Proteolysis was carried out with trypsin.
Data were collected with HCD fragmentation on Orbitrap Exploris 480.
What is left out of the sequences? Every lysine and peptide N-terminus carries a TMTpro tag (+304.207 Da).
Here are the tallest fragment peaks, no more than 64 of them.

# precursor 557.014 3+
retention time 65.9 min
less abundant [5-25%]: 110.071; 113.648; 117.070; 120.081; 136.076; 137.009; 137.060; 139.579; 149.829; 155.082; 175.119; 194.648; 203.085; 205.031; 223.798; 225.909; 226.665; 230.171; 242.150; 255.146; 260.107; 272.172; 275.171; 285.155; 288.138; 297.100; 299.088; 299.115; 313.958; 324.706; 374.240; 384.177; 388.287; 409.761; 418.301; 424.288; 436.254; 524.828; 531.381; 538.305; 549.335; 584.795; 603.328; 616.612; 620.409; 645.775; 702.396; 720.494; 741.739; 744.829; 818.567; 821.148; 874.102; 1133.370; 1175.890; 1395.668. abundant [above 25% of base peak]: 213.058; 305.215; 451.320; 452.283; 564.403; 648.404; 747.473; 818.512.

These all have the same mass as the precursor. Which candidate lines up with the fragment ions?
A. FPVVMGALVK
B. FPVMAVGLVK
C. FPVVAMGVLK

Option C, FPVVAMGVLK. A count of matched b and y ions gives 5 for A, 5 for B and 8 for C.

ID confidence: 99%
Interpreted peaks: y1 (451.320), y2 (564.403), y4 (720.494), y8 3+ (374.240), b1 (452.283), b2 (549.335), b3 (648.404), b4 (747.473), b5 (818.512), a1 (424.288), a3 (620.409), internal AM (203.085), internal AMG (260.107), internal MGV (288.138), imm(F) (120.081), cleaved tag (305.215)